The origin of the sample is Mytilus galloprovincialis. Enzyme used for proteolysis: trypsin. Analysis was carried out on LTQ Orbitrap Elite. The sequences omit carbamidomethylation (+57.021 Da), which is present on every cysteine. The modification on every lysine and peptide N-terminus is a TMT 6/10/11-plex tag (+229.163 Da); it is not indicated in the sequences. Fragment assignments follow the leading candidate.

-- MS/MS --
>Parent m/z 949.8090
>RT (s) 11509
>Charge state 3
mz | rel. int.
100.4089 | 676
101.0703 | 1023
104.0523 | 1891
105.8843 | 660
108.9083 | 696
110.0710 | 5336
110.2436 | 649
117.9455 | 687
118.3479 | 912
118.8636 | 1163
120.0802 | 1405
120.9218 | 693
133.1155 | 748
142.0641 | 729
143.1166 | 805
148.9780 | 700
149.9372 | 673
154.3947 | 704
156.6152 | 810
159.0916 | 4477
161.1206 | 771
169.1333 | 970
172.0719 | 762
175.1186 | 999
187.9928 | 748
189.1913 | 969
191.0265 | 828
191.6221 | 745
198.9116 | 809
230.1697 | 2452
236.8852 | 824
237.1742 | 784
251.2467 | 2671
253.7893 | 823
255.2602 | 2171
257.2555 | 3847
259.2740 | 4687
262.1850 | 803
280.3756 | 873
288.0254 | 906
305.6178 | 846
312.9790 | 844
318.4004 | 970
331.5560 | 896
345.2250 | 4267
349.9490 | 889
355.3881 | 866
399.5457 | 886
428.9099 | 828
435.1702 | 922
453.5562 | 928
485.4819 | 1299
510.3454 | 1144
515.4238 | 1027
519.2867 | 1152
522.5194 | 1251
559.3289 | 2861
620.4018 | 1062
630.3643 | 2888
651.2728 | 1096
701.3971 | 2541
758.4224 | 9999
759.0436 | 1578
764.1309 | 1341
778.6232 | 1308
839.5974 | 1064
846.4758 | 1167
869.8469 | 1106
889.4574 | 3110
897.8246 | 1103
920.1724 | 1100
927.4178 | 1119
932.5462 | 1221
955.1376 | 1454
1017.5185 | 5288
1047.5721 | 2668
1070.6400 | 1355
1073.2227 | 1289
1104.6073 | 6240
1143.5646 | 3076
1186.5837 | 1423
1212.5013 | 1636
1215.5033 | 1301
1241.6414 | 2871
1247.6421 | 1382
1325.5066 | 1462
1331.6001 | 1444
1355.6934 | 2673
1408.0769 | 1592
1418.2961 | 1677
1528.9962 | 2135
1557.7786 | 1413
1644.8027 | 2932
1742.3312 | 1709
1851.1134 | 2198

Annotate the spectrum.
758.4224 b(6), 1104.6073 y(10), 110.0710 Imm-H, 1017.5185 b(8), 159.0916 Imm-W, 345.2250 y(3), 889.4574 b(7), 1644.8027 y(15), 630.3643 b(4), 1241.6414 y(11), 559.3289 b(3), 1355.6934 y(12), 1047.5721 y(9), 701.3971 b(5), 230.1697 tag ion, 104.0523 Imm-M, 1186.5837 b(9)-NH3, 1557.7786 y(14), 120.0802 Imm-F, 932.5462 y(8), 101.0703 Imm-Q, 175.1186 y(1)

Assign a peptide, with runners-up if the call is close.
VTEAAGMQWSAMNHGDVFILDLGR
Confidence: confident

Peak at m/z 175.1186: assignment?
m/z 175.1186: y(1), the last residue (R), charge 1+.

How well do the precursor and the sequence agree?
The deviation from the calculated m/z of 949.8088 is +0.2 ppm.